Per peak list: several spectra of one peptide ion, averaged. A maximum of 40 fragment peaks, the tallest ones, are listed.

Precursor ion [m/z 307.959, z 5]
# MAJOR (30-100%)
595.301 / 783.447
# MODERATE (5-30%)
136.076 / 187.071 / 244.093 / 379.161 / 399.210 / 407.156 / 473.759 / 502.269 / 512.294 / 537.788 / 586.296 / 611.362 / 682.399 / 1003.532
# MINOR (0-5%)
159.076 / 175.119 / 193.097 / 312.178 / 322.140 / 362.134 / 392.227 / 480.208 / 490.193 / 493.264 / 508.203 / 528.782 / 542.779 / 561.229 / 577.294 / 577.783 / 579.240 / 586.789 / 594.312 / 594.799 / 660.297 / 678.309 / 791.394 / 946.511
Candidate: M(+15.99)AKDAGYTAVISHR
Posterior probability: 99%
Mods: oxidation on M1 | Chemical formula: C65H106N20O21S | Monoisotopic mass: 1534.7562 Da
Peak identities: 136.076 (imm. Y) | 159.076 (int DA-CO) | 175.119 (y1) | 187.071 (int DA) | 244.093 (int DAG) | 312.178 (y2) | 322.140 (int GYT) | 392.227 (y7²⁺) | 399.210 (y3) | 407.156 (int DAGY) | 473.759 (y8²⁺) | 493.264 (y9-H2O²⁺) | 502.269 (y9²⁺) | 512.294 (y4) | 528.782 (y10-H2O²⁺) | 537.788 (y10²⁺) | 586.296 (y11-H2O²⁺) | 586.789 (y11-NH3²⁺) | 595.301 (y11²⁺) | 611.362 (y5) | 682.399 (y6) | 783.447 (y7) | 946.511 (y8) | 1003.532 (y9)

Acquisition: The sample under study is from Escherichia coli. Fragmentation mode: HCD.